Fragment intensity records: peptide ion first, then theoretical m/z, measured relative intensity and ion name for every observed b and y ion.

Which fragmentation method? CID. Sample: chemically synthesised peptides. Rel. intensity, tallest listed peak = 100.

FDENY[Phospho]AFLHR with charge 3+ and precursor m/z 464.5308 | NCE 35
175.1190	6	y1
213.1346	3	y3++
263.1026	17	b2
286.6688	6	y4++
312.1779	13	y2
322.1874	4	y5++
392.1452	4	b3
425.2619	20	y3
443.7022	24	y6++
500.7237	17	y7++
506.1881	3	b4
565.2449	32	y8++
572.3303	13	y4
609.2368	3	b9++
622.7584	100	y9++
643.3674	2	y5
749.2178	7	b5
820.2549	6	b6
967.3234	4	b7

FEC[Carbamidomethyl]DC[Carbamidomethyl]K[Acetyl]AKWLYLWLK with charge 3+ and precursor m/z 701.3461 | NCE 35
277.1183	6	b2
418.2574	1	y6++
437.1489	3	b3
446.2762	2	y3
511.2971	1	y7++
552.1759	2	b4
559.3602	3	y4
575.3446	4	y8++
610.8632	6	y9++
634.2654	5	b9++
690.8074	4	b10++
722.4236	9	y5
772.3391	2	b11++
775.9312	12	y11++
828.8811	2	b12++
833.4447	14	y12++
835.5076	6	y6
882.3121	1	b6
913.4600	100	y13++
921.9207	2	b13++
953.3492	4	b7
978.4628	12	b14++
1021.5870	6	y7
1081.4441	1	b8

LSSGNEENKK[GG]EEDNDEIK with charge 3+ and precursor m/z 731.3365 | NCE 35
260.1969	20	y2
389.2395	8	y3
459.2198	4	b5
504.2664	8	y4
588.2624	12	b6
601.2940	22	b10++
617.2833	22	y9++
618.3093	40	y5
665.8153	36	b11++
681.3308	28	y10++
717.3050	6	b7
738.3522	6	y11++
787.8501	20	b13++
802.8735	38	y12++
831.3479	2	b8
844.8715	8	b14++
862.3788	38	y7
867.3948	42	y13++
902.3850	10	b15++
924.4163	30	y14++
952.9271	46	y15++
959.4429	10	b9
966.9063	66	b16++
991.4214	22	y8
996.4431	78	y16++
1023.4484	30	b17++
1039.9591	100	y17++
1201.5808	2	b10
1233.5593	2	y9

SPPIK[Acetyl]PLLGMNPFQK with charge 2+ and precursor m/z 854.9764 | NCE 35
282.1448	1	b3
395.2289	5	b4
422.2398	2	y3
519.2925	10	y4
538.8123	3	b10++
565.3344	38	b5
633.3355	7	y5
644.3601	1	b12++
657.8655	7	y11++
662.3872	1	b6
714.4076	1	y12++
762.9340	62	y13++
764.3760	6	y6
775.4713	3	b7
781.9236	5	b14++
811.4604	12	y14++
821.3975	21	y7
888.5553	14	b8
934.4815	6	y8
945.5768	2	b9
1047.5656	2	y9
1076.6173	5	b10
1144.6183	100	y10
1190.6602	9	b11
1314.7239	13	y11
1427.8079	3	y12
1434.7814	1	b13
1524.8607	14	y13
1562.8400	6	b14

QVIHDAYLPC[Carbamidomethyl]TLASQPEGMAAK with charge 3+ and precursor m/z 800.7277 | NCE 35
289.1870	4	y3
297.1557	1	b5++
341.2183	4	b3
414.2060	2	b7++
416.2051	2	y8++
459.7211	1	y9++
470.7480	2	b8++
477.2490	5	y5
495.2397	1	y10++
519.2744	2	b9++
551.7817	4	y11++
593.3042	3	b5
599.2897	4	b10++
602.3055	4	y12++
606.2916	2	y6
649.8135	14	b11++
664.3413	3	b6
682.3209	2	y13++
703.3444	100	y7
706.3556	14	b12++
730.8472	67	y14++
741.8741	53	b13++
785.3901	17	b14++
787.3893	6	y15++
827.4046	7	b7
831.4029	23	y8
849.4194	75	b15++
868.9210	2	y16++
897.9458	3	b16++
918.4349	46	y9
940.4887	55	b8
961.9529	5	y18++
989.4720	34	y10
990.9778	6	b18++
1037.5415	2	b9
1056.4980	17	b19++
1087.0244	3	y20++
1092.0166	18	b20++
1102.5562	5	y11
1127.5352	17	b21++
1136.5587	1	y21++
1197.5721	1	b10
1203.6038	3	y12
1298.6198	3	b11

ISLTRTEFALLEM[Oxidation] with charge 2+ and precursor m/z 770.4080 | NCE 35
295.0958	16	y2
408.1799	38	y3
510.2797	3	b9++
521.2640	24	y4
566.8217	5	b10++
571.3562	6	b5
592.3011	18	y5
613.8079	2	y10++
623.3637	14	b11++
670.3500	5	y11++
672.4039	6	b6
687.8850	15	b12++
713.8660	8	y12++
739.3695	28	y6
801.4465	22	b7
868.4121	2	y7
948.5149	32	b8
969.4598	4	y8
1019.5520	49	b9
1125.5609	1	y9
1132.6361	100	b10
1226.6085	1	y10
1245.7201	69	b11
1374.7627	25	b12

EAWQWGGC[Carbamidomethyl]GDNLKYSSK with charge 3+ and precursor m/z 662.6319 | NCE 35
387.1663	2	b3
420.2347	1	y7++
484.2402	1	y4
506.2589	5	y9++
515.2249	1	b4
586.2742	4	y10++
614.7850	9	y11++
643.2957	55	y12++
701.3042	2	b5
736.3354	100	y13++
800.3646	21	y14++
893.4043	13	y15++
928.9229	2	y16++

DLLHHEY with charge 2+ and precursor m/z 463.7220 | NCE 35
182.0812	58	y1
229.1183	67	b2
293.1244	56	y4++
308.6637	19	b5++
311.1237	7	y2
342.2024	14	b3
349.6665	84	y5++
373.1850	100	b6++
406.2085	86	y6++
448.1827	67	y3
479.2613	14	b4
585.2416	98	y4
616.3202	51	b5
698.3256	95	y5
745.3628	53	b6

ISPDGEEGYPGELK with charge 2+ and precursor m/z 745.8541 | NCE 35
543.3137	13	y5
599.2672	1	b6
645.7961	100	y12++
689.3121	7	y13++
706.3770	1	y6
728.3098	4	b7
763.3985	4	y7
892.4411	3	y8
948.3945	10	b9
1078.5051	3	y10
1231.5114	2	b12
1290.5848	3	y12
1344.5955	1	b13

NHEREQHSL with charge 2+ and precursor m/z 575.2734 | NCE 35
219.1339	3	y2
242.6293	4	y4++
252.1091	9	b2
356.1928	8	y3
381.1517	4	b3
385.2012	2	y6++
397.6806	1	b6++
449.7225	3	y7++
466.2101	35	b7++
484.2514	4	y4
509.7261	100	b8++
518.2520	58	y8++
537.2528	5	b4
666.2954	6	b5
769.3951	6	y6
794.3540	13	b6
898.4377	7	y7
931.4129	3	b7
1018.4449	2	b8

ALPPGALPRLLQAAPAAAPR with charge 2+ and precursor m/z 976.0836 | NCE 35
343.2088	6	y3
414.2459	1	y4
436.2554	11	b5
485.2831	3	y5
507.2926	3	b6
550.3530	3	b11++
582.3358	12	y6
617.8726	1	y12++
620.3766	6	b7
649.9008	6	b13++
653.3729	7	y7
666.3989	14	y13++
685.4194	3	b14++
717.4294	3	b8
722.9410	6	y14++
724.4100	8	y8
758.4595	4	y15++
786.9703	3	y16++
804.9828	4	b17++
835.4966	10	y17++
840.5014	3	b18++
852.4686	7	y9
873.5305	7	b9
884.0230	100	y18++
889.0278	3	b19++
940.5651	4	y19++
965.5527	8	y10
1078.6367	14	y11
1099.6986	4	b11
1227.7572	3	b12
1298.7943	7	b13
1331.7906	3	y13
1369.8314	12	b14
1537.9213	3	b16
1608.9584	4	b17
1669.9861	1	y17
1679.9955	14	b18

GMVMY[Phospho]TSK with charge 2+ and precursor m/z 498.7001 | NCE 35
189.0692	27	b2
234.1448	2	y2
288.1376	31	b3
289.6147	2	y4++
335.1925	7	y3
404.6692	92	y6++
419.1781	10	b4
470.1894	3	y7++
578.2222	33	y4
662.2078	9	b5
709.2626	100	y5
763.2554	3	b6
808.3311	74	y6
850.2875	5	b7